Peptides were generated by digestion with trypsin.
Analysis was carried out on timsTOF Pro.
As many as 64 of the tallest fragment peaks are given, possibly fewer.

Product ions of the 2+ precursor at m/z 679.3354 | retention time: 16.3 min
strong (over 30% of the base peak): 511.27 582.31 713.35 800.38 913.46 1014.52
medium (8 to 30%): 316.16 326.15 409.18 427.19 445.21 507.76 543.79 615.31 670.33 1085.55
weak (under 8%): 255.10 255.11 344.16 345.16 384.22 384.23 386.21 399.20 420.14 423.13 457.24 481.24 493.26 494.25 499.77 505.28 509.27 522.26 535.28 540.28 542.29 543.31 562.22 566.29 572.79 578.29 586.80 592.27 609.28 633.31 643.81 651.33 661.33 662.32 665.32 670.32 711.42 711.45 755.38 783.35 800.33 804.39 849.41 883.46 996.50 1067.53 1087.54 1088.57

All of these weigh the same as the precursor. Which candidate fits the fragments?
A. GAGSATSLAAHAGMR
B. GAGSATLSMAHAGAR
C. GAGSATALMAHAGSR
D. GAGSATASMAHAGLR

The answer is B, GAGSATLSMAHAGAR.

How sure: very high
Ions assigned: 800.38 (y_8), 511.27 (y_5), 913.46 (y_9), 713.35 (y_7), 1014.52 (y_10), 582.31 (y_6), 615.31 (y_13 2+), 670.33 (p-H2O 2+), 1085.55 (y_11), 427.19 (b_6-H2O), 507.76 (y_10 2+), 326.15 (b_5-H2O), 445.21 (b_6), 996.50 (y_10-H2O), 540.28 (b_7-H2O), 255.11 (b_4-H2O), 592.27 (b_14 2+), 586.80 (y_12 2+), 578.29 (y_12-NH3 2+), 457.24 (y_9 2+), 1067.53 (y_11-H2O), 494.25 (y_5-NH3), 783.35 (y_8-NH3), 344.16 (b_5)